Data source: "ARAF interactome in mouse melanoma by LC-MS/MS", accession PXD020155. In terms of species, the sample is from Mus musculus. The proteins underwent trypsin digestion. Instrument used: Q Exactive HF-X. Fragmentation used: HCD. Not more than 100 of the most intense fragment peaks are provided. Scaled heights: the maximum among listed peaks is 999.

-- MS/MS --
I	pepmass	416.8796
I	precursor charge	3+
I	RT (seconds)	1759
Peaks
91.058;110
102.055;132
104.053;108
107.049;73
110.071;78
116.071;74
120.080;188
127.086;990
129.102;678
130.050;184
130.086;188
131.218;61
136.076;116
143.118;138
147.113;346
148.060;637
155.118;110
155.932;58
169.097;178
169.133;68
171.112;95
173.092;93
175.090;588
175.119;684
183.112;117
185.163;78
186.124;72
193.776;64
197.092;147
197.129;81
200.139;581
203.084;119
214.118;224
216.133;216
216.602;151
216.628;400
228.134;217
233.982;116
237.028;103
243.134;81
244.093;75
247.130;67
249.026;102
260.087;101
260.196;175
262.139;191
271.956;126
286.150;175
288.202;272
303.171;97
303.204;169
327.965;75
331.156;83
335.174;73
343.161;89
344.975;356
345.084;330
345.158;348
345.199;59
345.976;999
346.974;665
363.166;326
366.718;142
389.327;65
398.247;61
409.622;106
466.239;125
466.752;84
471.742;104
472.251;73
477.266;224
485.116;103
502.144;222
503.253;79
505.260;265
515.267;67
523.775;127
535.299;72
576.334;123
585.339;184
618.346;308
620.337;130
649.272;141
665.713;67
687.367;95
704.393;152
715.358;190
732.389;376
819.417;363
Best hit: AMNLDQVSKDK - almost certain
Formula: C51H89N15O19S; Mass error: -0.8 ppm; Cleavages seen: 8 of 10; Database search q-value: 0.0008; Measured neutral mass: 1247.617 Da; Order taken from the database: A1-M2, S8-K9
Annotation: 147.113: y1; 262.139: y2; 477.266: y4; 576.334: y5; 704.393: y6; 819.417: y7; 466.752: y8++; 523.775: y9++; 203.084: b2; 129.102: y1-H2O; 130.086: y1-NH3; 687.367: y6-NH3; 515.267: y9-NH3++; 175.090: a2; 104.053: imm M